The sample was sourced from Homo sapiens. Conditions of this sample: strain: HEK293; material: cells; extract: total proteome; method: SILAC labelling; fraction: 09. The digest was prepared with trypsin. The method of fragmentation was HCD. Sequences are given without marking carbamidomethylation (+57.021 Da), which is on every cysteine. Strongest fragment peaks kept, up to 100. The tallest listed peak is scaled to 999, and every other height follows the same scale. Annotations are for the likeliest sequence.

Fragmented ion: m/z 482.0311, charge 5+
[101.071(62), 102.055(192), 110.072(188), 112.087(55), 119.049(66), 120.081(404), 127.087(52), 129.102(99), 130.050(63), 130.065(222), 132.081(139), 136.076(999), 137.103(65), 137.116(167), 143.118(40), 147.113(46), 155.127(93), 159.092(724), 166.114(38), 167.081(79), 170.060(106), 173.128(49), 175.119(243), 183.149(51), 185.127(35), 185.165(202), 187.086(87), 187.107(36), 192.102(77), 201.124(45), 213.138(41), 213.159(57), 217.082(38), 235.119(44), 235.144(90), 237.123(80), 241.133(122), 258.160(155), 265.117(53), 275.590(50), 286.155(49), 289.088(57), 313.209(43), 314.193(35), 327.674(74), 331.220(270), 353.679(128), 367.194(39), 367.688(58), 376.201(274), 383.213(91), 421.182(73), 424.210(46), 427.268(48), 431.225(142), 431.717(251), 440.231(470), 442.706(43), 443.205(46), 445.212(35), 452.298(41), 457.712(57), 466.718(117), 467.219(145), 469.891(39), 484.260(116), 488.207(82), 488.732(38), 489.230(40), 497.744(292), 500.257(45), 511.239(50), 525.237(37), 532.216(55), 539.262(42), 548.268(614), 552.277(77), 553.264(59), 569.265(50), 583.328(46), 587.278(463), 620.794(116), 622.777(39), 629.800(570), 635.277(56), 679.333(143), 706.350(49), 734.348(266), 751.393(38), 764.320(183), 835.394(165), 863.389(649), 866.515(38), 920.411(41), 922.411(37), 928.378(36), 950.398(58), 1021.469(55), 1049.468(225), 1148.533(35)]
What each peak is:
175.119 y1
331.220 y2
166.114 y2^2+
327.674 y5^2+
751.393 y6
376.201 y6^2+
440.231 y7^2+
497.744 y8^2+
548.268 y9^2+
629.800 y10^2+
679.333 y11^2+
187.107 b2
587.278 b5
734.348 b6
863.389 b7
1049.468 b8
525.237 b8^2+
1148.533 b9
313.209 y2-18
314.193 y2-17
500.257 y4-17
367.194 y6-18^2+
367.688 y6-17^2+
431.225 y7-18^2+
431.717 y7-17^2+
489.230 y8-17^2+
539.262 y9-18^2+
620.794 y10-18^2+
569.265 b5-18
706.350 a6
835.394 a7
1021.469 a8
217.082 TD internal
235.119 PH internal
237.123 YT-28 internal
258.160 WV-28 internal
265.117 YT internal
286.155 WV internal
421.182 PHAD internal
488.207 SRED internal
101.071 immonium Q
102.055 immonium E
110.072 immonium H
112.087 immonium R-17
120.081 immonium F
136.076 immonium Y
159.092 immonium W
Potential peptides:
* VSREDFEWVYTDQPHADRR, high
Molecular formula: C105H152N32O34 | Share of listed intensity explained: 70% | Bond coverage: 13 of 18 | Species: Homo sapiens | Neutral mass: 2405.119 Da